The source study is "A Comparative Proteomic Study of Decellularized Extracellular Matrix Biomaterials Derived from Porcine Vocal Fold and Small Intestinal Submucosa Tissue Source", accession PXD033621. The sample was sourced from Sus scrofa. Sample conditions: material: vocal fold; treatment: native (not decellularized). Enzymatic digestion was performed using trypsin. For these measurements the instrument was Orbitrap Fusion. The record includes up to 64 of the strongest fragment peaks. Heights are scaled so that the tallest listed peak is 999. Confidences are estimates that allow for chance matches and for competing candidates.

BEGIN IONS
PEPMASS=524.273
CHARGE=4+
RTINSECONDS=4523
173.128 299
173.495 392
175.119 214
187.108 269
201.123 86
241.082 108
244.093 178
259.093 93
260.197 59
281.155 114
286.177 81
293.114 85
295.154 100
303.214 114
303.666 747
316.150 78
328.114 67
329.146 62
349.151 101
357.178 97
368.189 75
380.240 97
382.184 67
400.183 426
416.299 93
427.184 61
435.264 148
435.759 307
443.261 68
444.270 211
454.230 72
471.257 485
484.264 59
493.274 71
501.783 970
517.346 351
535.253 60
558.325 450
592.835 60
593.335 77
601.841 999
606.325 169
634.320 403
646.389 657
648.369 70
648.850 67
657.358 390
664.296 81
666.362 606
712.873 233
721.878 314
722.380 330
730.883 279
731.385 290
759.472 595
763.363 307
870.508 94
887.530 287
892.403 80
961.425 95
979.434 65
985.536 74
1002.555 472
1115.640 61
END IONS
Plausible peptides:
1) VK[Carboxymethyl]NAYEESLDQLETLKR (prob. 70%)
2) another sequence or form (prob. 30%)
Annotated peaks:
  173.128 SL-CO internal
  175.119 y(1)
  201.123 SL internal
  241.082 EE-H2O internal
  244.093 DQ internal
  259.093 EE internal
  286.177 b(2)
  293.114 YE internal
  303.214 y(2)
  316.150 SLD internal
  349.151 NAY internal
  357.178 LDQ internal
  380.240 y(6) 2+
  382.184 b(6) 2+
  416.299 y(3)
  435.264 y(7)-H2O 2+
  435.759 y(7)-NH3 2+
  443.261 a(4)
  444.270 y(7) 2+
  454.230 b(4)-NH3
  471.257 b(4)
  493.274 y(8)-NH3 2+
  501.783 y(8) 2+
  517.346 y(4)
  535.253 K[Carboxymethyl]NAY internal
  558.325 y(9) 2+
  592.835 y(10)-H2O 2+
  593.335 y(10)-H2O 2+ M+1
  601.841 y(10) 2+
  606.325 a(5)
  634.320 b(5)
  646.389 y(5)
  657.358 y(11)-H2O 2+
  666.362 y(11) 2+
  721.878 y(12)-H2O 2+
  722.380 y(12)-H2O 2+ M+1
  730.883 y(12) 2+
  731.385 y(12) 2+ M+1
  759.472 y(6)
  763.363 b(6)
  870.508 y(7)-NH3
  887.530 y(7)
  892.403 b(7)
  961.425 b(8)-H2O
  979.434 b(8)
  985.536 y(8)-NH3
  1002.555 y(8)
  1115.640 y(9)